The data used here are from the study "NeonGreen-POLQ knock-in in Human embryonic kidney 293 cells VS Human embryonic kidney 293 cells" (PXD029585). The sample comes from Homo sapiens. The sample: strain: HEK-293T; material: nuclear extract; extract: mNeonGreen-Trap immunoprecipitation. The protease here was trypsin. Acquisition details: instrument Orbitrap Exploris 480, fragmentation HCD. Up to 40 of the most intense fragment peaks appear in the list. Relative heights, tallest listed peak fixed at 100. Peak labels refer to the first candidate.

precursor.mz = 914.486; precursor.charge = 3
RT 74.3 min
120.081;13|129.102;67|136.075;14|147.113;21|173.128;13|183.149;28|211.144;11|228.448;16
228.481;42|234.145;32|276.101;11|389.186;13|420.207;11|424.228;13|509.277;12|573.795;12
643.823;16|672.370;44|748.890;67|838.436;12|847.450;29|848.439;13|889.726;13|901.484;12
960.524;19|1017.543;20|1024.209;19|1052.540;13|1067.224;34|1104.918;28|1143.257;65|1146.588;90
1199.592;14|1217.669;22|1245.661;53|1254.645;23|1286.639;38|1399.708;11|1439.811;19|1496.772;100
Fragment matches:
120.081  imm(F)
129.102  y1-H2O
136.075  imm(Y)
147.113  y1
183.149  int PI-CO
211.144  int PI
234.145  y2
420.207  y4
424.228  b7++
509.277  b9++
573.795  b10++
643.823  y11++
748.890  y13++
838.436  y7
847.450  b7
960.524  b8
1017.543  b9
1052.540  y9
1146.588  b10
1199.592  y10
1217.669  a11
1245.661  b11
1254.645  b22++
1286.639  y11
1399.708  y12
1496.772  y13
Peptide: ARQLNYTIGEVPISFVDRVYGESK
Probability correct: 0.90
Formula: C123H193N33O38; Calculated mass: 2740.4184 Da; Share of listed intensity explained: 69%; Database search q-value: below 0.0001; Protein: Dolichol-phosphate mannosyltransferase subunit 1 (DPM1, O60762); Protein positions: 217-240; Neutral mass: 2740.436 Da